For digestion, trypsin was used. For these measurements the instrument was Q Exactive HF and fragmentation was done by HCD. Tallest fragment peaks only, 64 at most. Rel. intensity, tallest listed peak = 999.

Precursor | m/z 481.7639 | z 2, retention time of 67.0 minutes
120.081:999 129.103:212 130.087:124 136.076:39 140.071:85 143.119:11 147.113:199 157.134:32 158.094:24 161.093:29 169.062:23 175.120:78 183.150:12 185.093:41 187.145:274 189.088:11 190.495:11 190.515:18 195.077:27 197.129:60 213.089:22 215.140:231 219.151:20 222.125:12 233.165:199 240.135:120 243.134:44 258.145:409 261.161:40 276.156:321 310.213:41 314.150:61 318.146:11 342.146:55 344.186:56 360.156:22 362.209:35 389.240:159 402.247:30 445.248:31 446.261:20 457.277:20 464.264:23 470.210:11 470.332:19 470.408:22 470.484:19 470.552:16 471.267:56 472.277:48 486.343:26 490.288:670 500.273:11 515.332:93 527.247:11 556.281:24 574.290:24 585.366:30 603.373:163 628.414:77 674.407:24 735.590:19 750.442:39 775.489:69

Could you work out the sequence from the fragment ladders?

Precursor (2+) at m/z 481.7639: neutral mass 961.513 Da.

The y series is read from the C-terminus and starts from water plus a proton (19.018):
y1 147.113: +128.095 = K
y2 276.156: +129.043 = E
y3 389.240: +113.084 = L/I
y4 490.288: +101.048 = T
y5 603.373: +113.085 = L/I
y6 750.442: +147.069 = F
From the end of the y ladder to the whole peptide (MH+): 212.08 = a gap consistent with D + P

b series from the N-terminal end, starting value H+ (1.007):
b2 213.089: +212.082 = a gap consistent with D + P
b3 360.156: +147.067 = F
b5 574.290: +214.134 = a gap consistent with L/I + T
From the final b ion to the whole peptide (MH+ minus water): 370.22 = a gap, left open

That gives {212.082}FLTLEK; these steps do not settle the rest. L = Leu or Ile.

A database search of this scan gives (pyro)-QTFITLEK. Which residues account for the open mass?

212.082 Da is (pyro)-QT, whose residues add up to 212.080.
Its calculated mass is 961.512 Da, and the precursor gives 961.513.

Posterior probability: 99%
Peaks accounted for: 120.081 = F immonium; 490.288 = y_4; 258.145 = y_2-H2O; 276.156 = y_2; 187.145 = internal IT-CO; 215.140 = internal IT; 129.103 = y_1-H2O; 233.165 = internal FI-CO; 147.113 = y_1; 603.373 = y_5; 389.240 = y_3; 130.087 = y_1-NH3; 197.129 = internal IT-H2O; 342.146 = b_3-H2O; 472.277 = y_4-H2O; 243.134 = internal LE; 185.093 = a_2; 261.161 = internal FI; 750.442 = y_6; 362.209 = internal TFI; 585.366 = y_5-H2O; 195.077 = b_2-H2O; 574.290 = b_5; 556.281 = b_5-H2O; 213.089 = b_2; 360.156 = b_3